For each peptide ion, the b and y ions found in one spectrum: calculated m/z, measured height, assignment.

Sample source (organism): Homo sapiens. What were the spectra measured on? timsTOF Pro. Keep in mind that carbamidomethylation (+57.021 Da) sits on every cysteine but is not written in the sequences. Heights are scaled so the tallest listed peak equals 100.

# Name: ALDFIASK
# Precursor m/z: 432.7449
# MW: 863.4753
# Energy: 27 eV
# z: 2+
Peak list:
* 234.145:12 y2
* 300.155:12 b3
* 305.182:24 y3
* 418.266:12 y4
* 447.224:9 b4
* 560.308:5 b5
* 565.334:24 y5
* 680.361:100 y6
* 718.377:5 b7
* 793.445:10 y7
END

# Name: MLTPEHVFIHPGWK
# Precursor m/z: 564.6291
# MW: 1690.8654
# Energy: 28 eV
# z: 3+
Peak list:
* 333.192:54 y2
* 390.214:90 y3
* 487.266:95 y4
* 560.806:66 y9++
* 624.325:66 y5
* 673.854:100 y11++
* 724.378:65 y12++
* 737.409:64 y6
* 780.920:98 y13++
* 884.478:71 y7
* 983.546:77 y8
* 1249.648:39 y10
END

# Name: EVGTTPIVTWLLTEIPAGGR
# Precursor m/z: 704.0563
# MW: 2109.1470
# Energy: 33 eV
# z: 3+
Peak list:
* 457.252:100 y5
* 457.259:44 y9++
* 570.336:30 y6
* 699.378:47 y7
* 706.898:40 y13++
* 797.440:91 b8
* 800.426:55 y8
* 811.967:32 y15++
* 898.488:18 b9
* 913.510:27 y9
* 1084.567:40 b10
* 1197.651:29 b11
END

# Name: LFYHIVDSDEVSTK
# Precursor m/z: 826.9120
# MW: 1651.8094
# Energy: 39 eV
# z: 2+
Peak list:
* 248.160:63 y2
* 335.193:6 y3
* 561.282:73 b4
* 563.304:52 y5
* 674.366:80 b5
* 765.362:67 y7
* 773.434:72 b6
* 880.389:30 y8
* 888.461:57 b7
* 979.458:100 y9
* 1090.520:27 b9
* 1092.542:47 y10
* 1318.631:35 b11
END

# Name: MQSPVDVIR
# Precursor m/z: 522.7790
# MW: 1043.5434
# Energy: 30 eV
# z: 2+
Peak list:
* 260.106:100 b2
* 288.203:46 y2
* 502.298:47 y4
* 601.367:79 y5
* 698.420:73 y6
* 785.452:80 y7
* 913.510:69 y8
END

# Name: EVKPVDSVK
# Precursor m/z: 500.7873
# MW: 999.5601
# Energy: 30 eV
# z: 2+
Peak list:
* 448.240:25 y4
* 547.309:20 y5
* 553.334:18 b5
* 644.361:100 y6
* 668.361:30 b6
* 772.456:22 y7
* 854.462:17 b8
END